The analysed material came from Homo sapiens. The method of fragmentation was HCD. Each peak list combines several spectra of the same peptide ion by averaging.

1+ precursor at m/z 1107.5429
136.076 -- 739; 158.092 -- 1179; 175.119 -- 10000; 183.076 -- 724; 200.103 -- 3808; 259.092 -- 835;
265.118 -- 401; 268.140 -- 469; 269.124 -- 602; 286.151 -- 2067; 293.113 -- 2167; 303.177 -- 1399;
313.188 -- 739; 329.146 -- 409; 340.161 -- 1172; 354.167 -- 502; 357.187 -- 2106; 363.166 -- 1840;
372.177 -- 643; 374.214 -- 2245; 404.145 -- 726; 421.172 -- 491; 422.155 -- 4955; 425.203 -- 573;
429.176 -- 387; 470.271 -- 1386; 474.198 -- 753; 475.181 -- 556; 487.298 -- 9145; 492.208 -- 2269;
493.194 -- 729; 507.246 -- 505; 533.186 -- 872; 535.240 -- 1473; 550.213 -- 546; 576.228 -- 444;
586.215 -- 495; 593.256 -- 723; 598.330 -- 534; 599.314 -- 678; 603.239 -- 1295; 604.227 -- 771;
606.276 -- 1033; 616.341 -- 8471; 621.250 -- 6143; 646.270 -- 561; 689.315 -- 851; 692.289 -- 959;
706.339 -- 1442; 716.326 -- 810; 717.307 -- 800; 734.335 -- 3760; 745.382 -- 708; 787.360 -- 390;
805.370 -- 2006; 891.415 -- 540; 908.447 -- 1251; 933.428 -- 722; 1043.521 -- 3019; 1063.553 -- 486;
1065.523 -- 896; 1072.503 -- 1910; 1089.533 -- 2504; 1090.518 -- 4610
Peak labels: [(175.119, "y1"), (303.177, "y2"), (374.214, "y3"), (487.298, "y4"), (616.341, "y5"), (745.382, "y6"), (908.447, "y7"), (200.103, "b2"), (363.166, "b3"), (492.208, "b4"), (621.250, "b5"), (734.335, "b6"), (805.370, "b7"), (933.428, "b8"), (470.271, "y4-NH3"), (598.330, "y5-H2O"), (599.314, "y5-NH3"), (891.415, "y7-NH3"), (474.198, "b4-H2O"), (475.181, "b4-NH3"), (603.239, "b5-H2O"), (604.227, "b5-NH3"), (716.326, "b6-H2O"), (717.307, "b6-NH3"), (787.360, "b7-H2O"), (593.256, "a5"), (706.339, "a6"), (1089.533, "parent-H2O"), (1090.518, "parent-NH3"), (259.092, "int EE"), (265.118, "int YE-CO"), (293.113, "int YE"), (313.188, "int IAQ"), (354.167, "int EEI-H2O"), (372.177, "int EEI"), (404.145, "int YEE-H2O"), (421.172, "int QYE"), (422.155, "int YEE"), (535.240, "int YEEI"), (550.213, "int QYEE"), (136.076, "Y immonium")]
Likeliest peptide: AQYEEIAQR
Assignment confidence: 99%
Elemental formula: C47H74N14O17 | Bond coverage: 7 of 8